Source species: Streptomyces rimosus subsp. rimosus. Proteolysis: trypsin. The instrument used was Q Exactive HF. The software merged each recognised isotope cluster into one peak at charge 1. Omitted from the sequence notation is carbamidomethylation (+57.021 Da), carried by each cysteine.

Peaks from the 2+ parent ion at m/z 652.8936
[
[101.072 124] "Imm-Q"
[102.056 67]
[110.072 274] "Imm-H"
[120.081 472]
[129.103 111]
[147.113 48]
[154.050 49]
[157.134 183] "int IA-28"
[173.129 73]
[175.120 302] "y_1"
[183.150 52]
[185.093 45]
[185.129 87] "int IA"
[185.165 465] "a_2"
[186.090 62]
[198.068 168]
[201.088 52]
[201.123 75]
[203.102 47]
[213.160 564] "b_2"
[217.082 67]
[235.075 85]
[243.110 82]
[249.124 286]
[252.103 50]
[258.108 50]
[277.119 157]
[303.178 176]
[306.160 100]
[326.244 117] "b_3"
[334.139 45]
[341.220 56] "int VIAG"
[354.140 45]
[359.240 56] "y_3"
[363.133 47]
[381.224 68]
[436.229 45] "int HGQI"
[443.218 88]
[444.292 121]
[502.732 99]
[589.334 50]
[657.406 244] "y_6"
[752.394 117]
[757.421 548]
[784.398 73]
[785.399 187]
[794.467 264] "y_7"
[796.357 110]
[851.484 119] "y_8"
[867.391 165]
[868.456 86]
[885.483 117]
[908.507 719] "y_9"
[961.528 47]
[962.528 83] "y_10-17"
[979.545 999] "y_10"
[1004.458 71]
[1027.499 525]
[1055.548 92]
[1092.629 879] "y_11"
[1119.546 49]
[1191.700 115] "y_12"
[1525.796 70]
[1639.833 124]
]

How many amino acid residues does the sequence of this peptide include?
It contains 13 residues.

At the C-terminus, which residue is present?
Arginine, symbol R.

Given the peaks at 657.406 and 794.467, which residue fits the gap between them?
The interval measures 137.061 and matches histidine (H), residue mass 137.059.

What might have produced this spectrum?
IVIAGGHGQIALR
Match probability: 99%

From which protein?
Sugar epimerase YhfK (yhfK, A0ABY3Z3Z5), residues 3 to 15.